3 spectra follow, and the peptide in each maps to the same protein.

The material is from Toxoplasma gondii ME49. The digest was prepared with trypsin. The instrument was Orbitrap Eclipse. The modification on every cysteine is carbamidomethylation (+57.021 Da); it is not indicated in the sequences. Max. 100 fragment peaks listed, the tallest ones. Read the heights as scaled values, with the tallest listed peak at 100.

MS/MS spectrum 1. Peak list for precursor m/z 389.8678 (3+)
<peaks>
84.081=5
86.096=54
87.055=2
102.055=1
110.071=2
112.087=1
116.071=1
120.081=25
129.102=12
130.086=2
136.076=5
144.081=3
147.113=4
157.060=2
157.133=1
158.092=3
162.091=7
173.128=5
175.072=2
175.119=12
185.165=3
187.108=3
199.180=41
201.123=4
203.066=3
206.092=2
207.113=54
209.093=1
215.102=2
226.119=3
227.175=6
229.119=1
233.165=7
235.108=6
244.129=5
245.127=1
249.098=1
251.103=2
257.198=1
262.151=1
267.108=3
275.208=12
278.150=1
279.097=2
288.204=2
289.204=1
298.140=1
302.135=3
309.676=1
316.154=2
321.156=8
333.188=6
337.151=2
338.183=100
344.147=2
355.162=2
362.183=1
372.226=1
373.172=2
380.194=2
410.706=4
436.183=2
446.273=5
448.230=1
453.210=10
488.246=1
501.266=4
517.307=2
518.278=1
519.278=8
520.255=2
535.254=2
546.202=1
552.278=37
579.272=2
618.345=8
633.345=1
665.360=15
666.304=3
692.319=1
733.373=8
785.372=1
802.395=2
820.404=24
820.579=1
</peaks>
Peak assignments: 147.113 y1 +K, 275.208 y2 +K, 519.278 y4 +ED, 618.345 y5 +V, 309.676 y5^2, 733.373 y6 +D, 820.404 y7 +S, 410.706 y7^2, 235.108 b2 +SF, 129.102 y1-18, 130.086 y1-17, 257.198 y2-18, 372.226 y3-18, 187.108 y3-17^2, 501.266 y4-18, 802.395 y7-18, 207.113 a2, 302.135 internal SDV, 344.147 internal DVE, 355.162 internal EDK-18, 373.172 internal EDK, 84.081 immonium K-17, 86.096 immonium L/I, 102.055 immonium E, 120.081 immonium F
Possible peptides:
* SFISDVEDKK (prob. 99%)

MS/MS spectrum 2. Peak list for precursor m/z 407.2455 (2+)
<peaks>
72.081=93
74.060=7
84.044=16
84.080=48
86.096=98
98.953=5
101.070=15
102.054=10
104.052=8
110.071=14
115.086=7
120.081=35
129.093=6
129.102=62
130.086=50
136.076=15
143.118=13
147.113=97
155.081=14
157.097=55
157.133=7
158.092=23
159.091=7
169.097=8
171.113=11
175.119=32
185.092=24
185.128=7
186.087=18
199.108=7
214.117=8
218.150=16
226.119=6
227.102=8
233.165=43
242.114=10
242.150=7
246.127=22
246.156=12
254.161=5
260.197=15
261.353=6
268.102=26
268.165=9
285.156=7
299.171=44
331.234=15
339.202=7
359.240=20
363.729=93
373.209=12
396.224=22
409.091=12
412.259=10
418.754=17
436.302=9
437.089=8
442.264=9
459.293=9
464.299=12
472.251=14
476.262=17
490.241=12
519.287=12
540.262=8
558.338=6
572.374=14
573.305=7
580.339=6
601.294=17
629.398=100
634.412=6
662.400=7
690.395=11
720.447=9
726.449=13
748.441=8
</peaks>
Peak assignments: 147.113 y1 +K, 218.150 y2 +A, 331.234 y3 +I, 459.293 y4 +Q, 572.374 y5 +L, 629.398 y6 +G, 726.449 y7 +P, 363.729 y7^2, 185.092 b2 +SP, 242.114 b3 +G, 129.102 y1-18, 130.086 y1-17, 442.264 y4-17, 157.097 a2, 214.117 a3, 268.165 internal PGL, 299.171 internal GLQ, 396.224 internal PGLQ, 84.044 immonium Q-17, 84.080 immonium K-17, 86.096 immonium L/I, 101.070 immonium Q
Possible peptides:
* SPGLQIAK (prob. 99%)

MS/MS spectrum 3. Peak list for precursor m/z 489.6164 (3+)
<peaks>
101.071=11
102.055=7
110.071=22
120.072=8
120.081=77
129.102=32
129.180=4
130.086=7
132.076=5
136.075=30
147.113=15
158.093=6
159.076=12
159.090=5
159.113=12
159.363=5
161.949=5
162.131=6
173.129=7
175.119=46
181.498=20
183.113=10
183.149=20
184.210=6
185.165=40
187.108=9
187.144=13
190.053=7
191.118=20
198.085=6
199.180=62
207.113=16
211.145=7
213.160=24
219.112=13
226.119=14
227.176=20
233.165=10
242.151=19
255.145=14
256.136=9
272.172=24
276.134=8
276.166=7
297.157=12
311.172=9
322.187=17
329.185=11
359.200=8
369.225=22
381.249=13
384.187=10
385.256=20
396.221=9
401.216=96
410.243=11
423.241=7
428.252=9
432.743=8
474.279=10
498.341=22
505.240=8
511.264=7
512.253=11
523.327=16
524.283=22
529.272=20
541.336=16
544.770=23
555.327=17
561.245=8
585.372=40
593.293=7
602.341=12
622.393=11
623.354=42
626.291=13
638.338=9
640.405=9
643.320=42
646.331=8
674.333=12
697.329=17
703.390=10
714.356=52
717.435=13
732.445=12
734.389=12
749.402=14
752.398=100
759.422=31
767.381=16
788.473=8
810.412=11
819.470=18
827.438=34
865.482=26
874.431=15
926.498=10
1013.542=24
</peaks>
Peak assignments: 175.119 y1 +R, 401.216 y3 +PE, 529.272 y4 +Q, 643.320 y5 +N, 714.356 y6 +A, 827.438 y7 +L, 926.498 y8 +V, 1013.542 y9 +S, 213.160 b2 +VI, 541.336 b5 +IQS, 640.405 b6 +V, 158.093 y1-17, 384.187 y3-17, 511.264 y4-18, 512.253 y4-17, 256.136 y4-18^2, 626.291 y5-17, 697.329 y6-17, 810.412 y7-17, 523.327 b5-18, 622.393 b6-18, 185.165 a2, 311.172 internal IQS-18, 329.185 internal IQS, 428.252 internal IQSV, 101.071 immonium Q, 102.055 immonium E
Possible peptides:
* VIIQSVLANQPER (prob. 99%)

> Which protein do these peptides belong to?
MaoC family domain-containing protein (TGME49_229140, A0A125YVZ4).

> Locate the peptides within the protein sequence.
SFISDVEDKK (116-125), VIIQSVLANQPER (243-255), SPGLQIAK (316-323).

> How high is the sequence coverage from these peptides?
10%, that is 31 of 324 residues.